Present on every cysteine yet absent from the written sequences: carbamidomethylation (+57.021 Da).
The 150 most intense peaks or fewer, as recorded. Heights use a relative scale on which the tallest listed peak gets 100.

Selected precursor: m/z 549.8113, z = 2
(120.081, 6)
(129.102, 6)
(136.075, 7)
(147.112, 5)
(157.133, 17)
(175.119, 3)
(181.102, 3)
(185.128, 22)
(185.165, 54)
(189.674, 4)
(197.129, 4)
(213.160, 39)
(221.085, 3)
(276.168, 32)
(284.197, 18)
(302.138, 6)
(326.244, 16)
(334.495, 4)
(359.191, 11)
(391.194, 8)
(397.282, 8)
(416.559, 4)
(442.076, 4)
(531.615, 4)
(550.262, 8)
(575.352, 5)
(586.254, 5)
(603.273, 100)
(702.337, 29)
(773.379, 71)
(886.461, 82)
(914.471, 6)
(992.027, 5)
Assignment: LVIAVPN(deam)DTR
Reliability: probable, 95%
Not ruled out: none close
Modified residues: deamidation on N7
Elemental formula: C48H83N13O16
Calculated mass: 1097.6081 Da
Mass error: -0.0 ppm
Intensity explained: 85%
Cleavages seen: 7 of 9
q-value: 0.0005
Peaks accounted for: {"175.119": "y1", "276.168": "y2", "391.194": "y3", "603.273": "y5", "302.138": "y5^2", "702.337": "y6", "773.379": "y7", "886.461": "y8", "213.160": "b2", "326.244": "b3", "397.282": "b4", "185.165": "a2", "157.133": "int IA-CO", "185.128": "int IA", "197.129": "int VP", "284.197": "int VIA"}

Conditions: Organisms in this study: Spodoptera frugiperda and Trichoplusia ni. Sample details: strain: High Five; material: cells; extract: tryptic peptides, high pH reversed-phase prefractionated; method: MaxQuant Andromeda peak list, HCD FTMS. The digestion used trypsin. The peak lists were processed by MaxQuant, which moves fragments of known charge to their 1+ m/z.